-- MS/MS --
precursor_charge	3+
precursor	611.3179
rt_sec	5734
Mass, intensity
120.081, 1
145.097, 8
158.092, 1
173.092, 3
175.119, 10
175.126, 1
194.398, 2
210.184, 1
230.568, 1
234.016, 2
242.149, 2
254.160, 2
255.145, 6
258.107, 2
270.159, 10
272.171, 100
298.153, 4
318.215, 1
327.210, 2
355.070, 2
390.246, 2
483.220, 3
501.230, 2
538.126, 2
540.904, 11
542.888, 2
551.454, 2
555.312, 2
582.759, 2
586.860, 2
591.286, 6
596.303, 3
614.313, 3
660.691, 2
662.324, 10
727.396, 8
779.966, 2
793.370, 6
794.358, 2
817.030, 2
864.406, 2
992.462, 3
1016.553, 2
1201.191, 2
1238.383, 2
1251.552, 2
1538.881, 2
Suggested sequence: TAADAALLLQAMAGFDPR
How sure: very strong, 99%
Chemical formula: C80H130N22O25S
Bond coverage: 11 of 17
From protein: Glutamyl-tRNA(Gln) amidotransferase subunit A (gatA, A0A2K8UDT1)
Identified fragments: y2 (272.171), y1 (175.119), y6 (662.324), a2 (145.097), b8 (727.396), y2-NH3 (255.145), y7 (793.370), y5 (591.286), b7 (614.313), b7-H2O (596.303), b6-H2O (483.220), y9 (992.462), b2 (173.092), y8 (864.406), b6 (501.230), internal-AAD (258.107), internal-LQ (242.149), y2-H2O (254.160), immonium F (120.081), y1-NH3 (158.092)

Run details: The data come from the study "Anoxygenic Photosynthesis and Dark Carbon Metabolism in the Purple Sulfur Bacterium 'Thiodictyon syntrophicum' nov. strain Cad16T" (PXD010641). Sample species: Candidatus Thiodictyon syntrophicum str. Cad16. Sample conditions: strain: Cad16T; genome: GCA_002813775.1; material: cells from in situ dialysis bag culture; medium: autotrophic Pfennig's medium II; setting: Lake Cadagno chemocline, in situ. The peptides come from proteins digested with trypsin. The instrument was Q Exactive, and the fragmentation method was HCD.